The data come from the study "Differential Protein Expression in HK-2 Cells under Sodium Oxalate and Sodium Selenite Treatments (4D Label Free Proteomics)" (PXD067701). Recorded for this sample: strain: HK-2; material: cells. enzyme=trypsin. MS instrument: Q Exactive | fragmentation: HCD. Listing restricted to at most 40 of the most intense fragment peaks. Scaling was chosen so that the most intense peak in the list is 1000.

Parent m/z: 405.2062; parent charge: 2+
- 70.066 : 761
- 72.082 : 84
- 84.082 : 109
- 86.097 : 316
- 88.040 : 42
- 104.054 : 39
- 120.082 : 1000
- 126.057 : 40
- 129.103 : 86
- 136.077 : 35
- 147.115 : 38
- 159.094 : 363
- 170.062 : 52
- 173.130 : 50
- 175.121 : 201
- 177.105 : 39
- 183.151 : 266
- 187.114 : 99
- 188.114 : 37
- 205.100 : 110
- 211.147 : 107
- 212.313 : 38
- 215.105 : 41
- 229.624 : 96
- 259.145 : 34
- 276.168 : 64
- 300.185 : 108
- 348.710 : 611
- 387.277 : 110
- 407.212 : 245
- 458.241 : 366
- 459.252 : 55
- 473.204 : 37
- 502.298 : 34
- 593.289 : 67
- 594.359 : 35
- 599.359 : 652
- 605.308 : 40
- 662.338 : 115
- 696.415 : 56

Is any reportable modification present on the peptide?
None.

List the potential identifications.
- FGFPGER, probability 0.95

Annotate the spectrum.
ion	m/z
immonium F	120.082
immonium P	70.066
y4	458.241
y1	175.121
y6	662.338
b2	205.100
y4++	229.624
y5	605.308
a2	177.105